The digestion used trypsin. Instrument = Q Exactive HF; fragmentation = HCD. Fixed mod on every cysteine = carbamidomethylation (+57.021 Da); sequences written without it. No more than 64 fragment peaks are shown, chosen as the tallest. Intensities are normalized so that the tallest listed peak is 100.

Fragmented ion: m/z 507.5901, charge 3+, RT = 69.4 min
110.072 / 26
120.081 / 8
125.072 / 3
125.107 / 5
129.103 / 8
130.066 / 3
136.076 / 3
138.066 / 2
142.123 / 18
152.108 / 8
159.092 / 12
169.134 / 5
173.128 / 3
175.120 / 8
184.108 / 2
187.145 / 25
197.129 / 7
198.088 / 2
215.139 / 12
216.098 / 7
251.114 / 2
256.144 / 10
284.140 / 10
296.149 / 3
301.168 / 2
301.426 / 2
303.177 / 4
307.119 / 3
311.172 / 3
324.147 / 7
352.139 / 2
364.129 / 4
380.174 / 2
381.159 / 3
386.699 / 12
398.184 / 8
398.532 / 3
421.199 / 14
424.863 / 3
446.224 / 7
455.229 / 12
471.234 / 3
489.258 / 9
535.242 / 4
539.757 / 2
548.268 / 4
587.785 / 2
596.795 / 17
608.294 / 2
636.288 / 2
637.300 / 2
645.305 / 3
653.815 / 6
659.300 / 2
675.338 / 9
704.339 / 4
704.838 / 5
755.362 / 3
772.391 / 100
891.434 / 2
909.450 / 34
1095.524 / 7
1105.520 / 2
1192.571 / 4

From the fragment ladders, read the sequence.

The 3+ precursor ion, m/z 507.5901, has neutral mass 1519.748 Da.

y ions, from the C-terminus, starting at water plus a proton (19.018):
y1 175.120: +156.102 = R
y2 303.177: +128.057 = Q
y3 489.258: +186.081 = W
y4 675.338: +186.080 = W
y5 772.391: +97.053 = P
y6 909.450: +137.059 = H
y7 1095.524: +186.074 = W
y8 1192.571: +97.047 = P
Intact peptide (MH+) less the final y ion: 328.18 = a stretch that the mass alone does not identify

From these steps alone: [328.18 Da]PWHPWWQR.

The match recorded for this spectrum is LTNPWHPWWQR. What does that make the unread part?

LTN accounts for the 328.18 gap (calc. 328.175).
Total: 1519.747 Da calculated, 1519.748 Da from the precursor.

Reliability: 0.99
Peak annotations: 110.07 Imm-H, 159.09 Imm-W, 175.12 y1, 187.15 a2, 197.13 b2-H2O, 198.09 int TN-H2O, 215.14 b2, 216.10 int TN, 256.14 int PW-CO, 284.14 int PW, 296.15 int WH-CO, 303.18 y2, 311.17 b3-H2O, 324.15 int WH, 386.70 y5 2+, 398.18 int NPW, 421.20 int PWH, 455.23 y6 2+, 489.26 y3, 535.24 int NPWH, 539.76 y7-NH3 2+, 548.27 y7 2+, 596.80 y8 2+, 645.31 y9-NH3 2+, 653.82 y9 2+, 675.34 y4, 704.34 y10 2+, 704.84 y10 2+ isotope, 755.36 y5-NH3, 772.39 y5, 909.45 y6, 1095.52 y7, 1192.57 y8